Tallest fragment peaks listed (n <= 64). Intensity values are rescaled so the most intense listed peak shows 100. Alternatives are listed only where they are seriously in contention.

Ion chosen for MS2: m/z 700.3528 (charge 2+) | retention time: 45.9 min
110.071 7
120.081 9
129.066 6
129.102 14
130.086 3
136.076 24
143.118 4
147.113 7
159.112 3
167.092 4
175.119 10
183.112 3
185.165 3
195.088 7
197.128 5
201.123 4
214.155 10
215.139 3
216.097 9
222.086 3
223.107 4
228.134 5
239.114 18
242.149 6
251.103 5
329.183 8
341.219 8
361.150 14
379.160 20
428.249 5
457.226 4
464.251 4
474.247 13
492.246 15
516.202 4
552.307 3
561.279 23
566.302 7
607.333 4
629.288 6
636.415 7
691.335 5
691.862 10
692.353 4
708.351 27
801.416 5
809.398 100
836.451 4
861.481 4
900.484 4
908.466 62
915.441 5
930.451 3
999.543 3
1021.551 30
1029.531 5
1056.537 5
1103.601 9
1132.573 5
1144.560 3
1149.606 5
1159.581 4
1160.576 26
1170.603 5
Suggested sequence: YSQLVTFSPMAR, 99%
PTMs: none
Mass error: -3.9 ppm
Matched intensity: 67%
Backbone bonds with an ion: 8 of 11
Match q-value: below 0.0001
Observed mass: 1398.691 Da
Order taken from the database: Y1-S2, P9-A11
Interpreted peaks:
120.081 → Imm-F
136.076 → Imm-Y
175.119 → y1
183.112 → int VT-H2O
201.123 → int VT
214.155 → int QL-CO
216.097 → int SQ
223.107 → a2
242.149 → int QL
251.103 → b2
329.183 → int SQL
341.219 → int QLV
361.150 → b3-H2O
379.160 → b3
428.249 → int SQLV
457.226 → y4-NH3
464.251 → a4
474.247 → y4
492.246 → b4
561.279 → y5
566.302 → y10-H2O 2+
692.353 → b6
708.351 → y6
809.398 → y7
908.466 → y8
1021.551 → y9
1132.573 → y10-NH3
1149.606 → y10

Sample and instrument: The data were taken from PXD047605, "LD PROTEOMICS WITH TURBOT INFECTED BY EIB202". Organism(s): Scophthalmus maximus. Sample conditions: material: liver lipid droplets; time: 48 hours post-injection; treatment: PBS injection (control). The digest was prepared with trypsin. Spectra were acquired by HCD fragmentation; the instrument was Q Exactive HF.